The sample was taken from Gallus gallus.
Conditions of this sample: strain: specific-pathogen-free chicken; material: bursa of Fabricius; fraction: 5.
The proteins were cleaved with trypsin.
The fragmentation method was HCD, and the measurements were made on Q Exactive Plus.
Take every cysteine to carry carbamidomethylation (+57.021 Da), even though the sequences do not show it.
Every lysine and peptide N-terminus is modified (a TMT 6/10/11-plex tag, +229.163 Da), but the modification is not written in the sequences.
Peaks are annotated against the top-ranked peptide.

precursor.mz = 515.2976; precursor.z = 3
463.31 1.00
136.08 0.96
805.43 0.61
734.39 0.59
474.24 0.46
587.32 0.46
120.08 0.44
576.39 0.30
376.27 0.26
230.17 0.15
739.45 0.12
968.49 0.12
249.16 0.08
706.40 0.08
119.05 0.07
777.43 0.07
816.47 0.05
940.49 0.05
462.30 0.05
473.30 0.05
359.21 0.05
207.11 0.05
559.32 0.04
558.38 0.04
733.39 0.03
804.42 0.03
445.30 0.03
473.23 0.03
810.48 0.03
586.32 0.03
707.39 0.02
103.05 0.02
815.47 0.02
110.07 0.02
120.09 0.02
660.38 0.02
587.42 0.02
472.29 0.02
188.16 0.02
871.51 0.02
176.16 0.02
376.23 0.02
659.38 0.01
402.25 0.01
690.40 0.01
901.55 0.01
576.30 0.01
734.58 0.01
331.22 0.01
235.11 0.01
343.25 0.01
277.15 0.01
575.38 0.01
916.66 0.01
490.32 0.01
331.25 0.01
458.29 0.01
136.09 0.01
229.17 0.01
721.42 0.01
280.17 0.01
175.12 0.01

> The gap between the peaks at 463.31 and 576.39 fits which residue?
The spacing comes out at 113.08. That corresponds to leucine or isoleucine (L/I), residue mass 113.08.

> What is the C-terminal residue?
Lysine [K].

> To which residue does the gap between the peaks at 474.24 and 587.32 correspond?
Spacing 113.08 -> leucine or isoleucine (L/I), residue mass 113.08.

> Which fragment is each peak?
* 376.27 = y1
* 463.31 = y2
* 576.39 = y3
* 739.45 = y4
* 810.48 = y5
* 359.21 = b1
* 474.24 = b2
* 587.32 = b3
* 734.39 = b4
* 805.43 = b5
* 968.49 = b6
* 445.30 = y2-H2O
* 558.38 = y3-H2O
* 331.22 = a1
* 706.40 = a4
* 777.43 = a5
* 940.49 = a6
* 207.11 = int AY-CO
* 235.11 = int AY
* 249.16 = int YL-CO
* 277.15 = int YL
* 120.08 = immonium F
* 136.08 = immonium Y
* 230.17 = whole tag

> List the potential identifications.
EDIFAYLSK (99%)